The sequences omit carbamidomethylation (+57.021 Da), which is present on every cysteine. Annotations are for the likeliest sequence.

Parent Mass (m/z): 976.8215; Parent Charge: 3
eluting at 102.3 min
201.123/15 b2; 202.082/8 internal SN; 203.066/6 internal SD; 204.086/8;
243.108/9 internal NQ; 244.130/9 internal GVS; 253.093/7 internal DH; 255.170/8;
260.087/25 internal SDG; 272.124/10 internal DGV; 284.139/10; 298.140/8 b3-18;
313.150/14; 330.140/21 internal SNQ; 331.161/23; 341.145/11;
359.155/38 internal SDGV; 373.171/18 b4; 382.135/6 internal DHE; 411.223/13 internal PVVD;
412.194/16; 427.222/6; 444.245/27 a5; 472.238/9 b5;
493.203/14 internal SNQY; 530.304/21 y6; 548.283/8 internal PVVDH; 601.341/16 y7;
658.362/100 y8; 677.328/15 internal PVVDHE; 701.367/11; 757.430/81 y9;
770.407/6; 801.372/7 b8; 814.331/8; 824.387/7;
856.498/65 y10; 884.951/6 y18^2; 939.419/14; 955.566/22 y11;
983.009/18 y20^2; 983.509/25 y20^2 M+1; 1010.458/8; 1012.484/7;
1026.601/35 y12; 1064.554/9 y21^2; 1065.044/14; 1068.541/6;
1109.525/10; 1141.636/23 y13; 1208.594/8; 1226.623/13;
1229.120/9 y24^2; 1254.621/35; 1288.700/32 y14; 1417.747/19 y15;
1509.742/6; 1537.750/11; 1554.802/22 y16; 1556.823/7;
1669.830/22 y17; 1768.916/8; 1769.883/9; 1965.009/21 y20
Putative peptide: ISDGVSNQYPVVDHEFDAVVVGAGGAGLR
Posterior probability: 99%
PTMs: none
Molecular formula: C128H198N36O43
Monoisotopic mass: 2927.4413 Da
Precursor error: +0.5 ppm
Intensity explained: 74%
Bond coverage: 18 of 28
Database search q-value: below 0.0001
From protein: Succinate dehydrogenase [ubiquinone] flavoprotein subunit, mitochondrial (sdha, Q7ZVF3)
Protein's organism: Danio rerio

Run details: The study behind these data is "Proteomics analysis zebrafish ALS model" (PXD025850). Sample from Danio rerio. The sample: material: whole larvae; time: 6 days post fertilization. Peptides were produced with trypsin as the protease. For these measurements the instrument was Q Exactive.